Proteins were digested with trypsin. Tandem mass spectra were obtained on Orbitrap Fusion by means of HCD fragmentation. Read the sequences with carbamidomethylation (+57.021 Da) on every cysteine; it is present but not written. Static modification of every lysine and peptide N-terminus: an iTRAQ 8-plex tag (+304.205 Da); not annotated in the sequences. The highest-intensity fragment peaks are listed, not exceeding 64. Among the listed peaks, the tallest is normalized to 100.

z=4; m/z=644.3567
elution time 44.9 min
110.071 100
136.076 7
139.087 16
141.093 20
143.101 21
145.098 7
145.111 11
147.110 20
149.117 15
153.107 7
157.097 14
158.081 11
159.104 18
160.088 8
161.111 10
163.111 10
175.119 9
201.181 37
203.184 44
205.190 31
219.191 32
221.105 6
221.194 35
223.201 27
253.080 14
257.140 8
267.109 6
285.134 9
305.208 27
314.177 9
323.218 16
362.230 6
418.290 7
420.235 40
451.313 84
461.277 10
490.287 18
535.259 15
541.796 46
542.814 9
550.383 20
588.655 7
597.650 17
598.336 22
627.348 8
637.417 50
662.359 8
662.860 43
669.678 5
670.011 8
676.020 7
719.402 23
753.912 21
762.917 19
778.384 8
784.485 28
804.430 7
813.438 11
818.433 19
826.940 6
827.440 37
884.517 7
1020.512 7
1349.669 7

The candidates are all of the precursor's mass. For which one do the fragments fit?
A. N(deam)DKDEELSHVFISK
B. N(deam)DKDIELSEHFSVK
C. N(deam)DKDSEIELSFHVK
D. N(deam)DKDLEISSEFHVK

It's B: N(deam)DKDIELSEHFSVK. Totals of matched b and y ions: 5 for A, 15 for B, 8 for C and 10 for D.

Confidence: almost certain
Explained peaks: y1 at 451.313 | y2 at 550.383 | y3 at 637.417 | y4 at 784.485 | y5^2 at 461.277 | y11^2 at 804.430 | b1 at 420.235 | b2 at 535.259 | b4^2 at 541.796 | b5^2 at 598.336 | b6^2 at 662.860 | b7^2 at 719.402 | b8^2 at 762.917 | b9^2 at 827.440 | b10^3 at 597.650 | b8-H2O^2 at 753.912 | b9-H2O^2 at 818.433 | internal HF-CO at 257.140 | internal EH at 267.109 | internal HF at 285.134 | imm. H at 110.071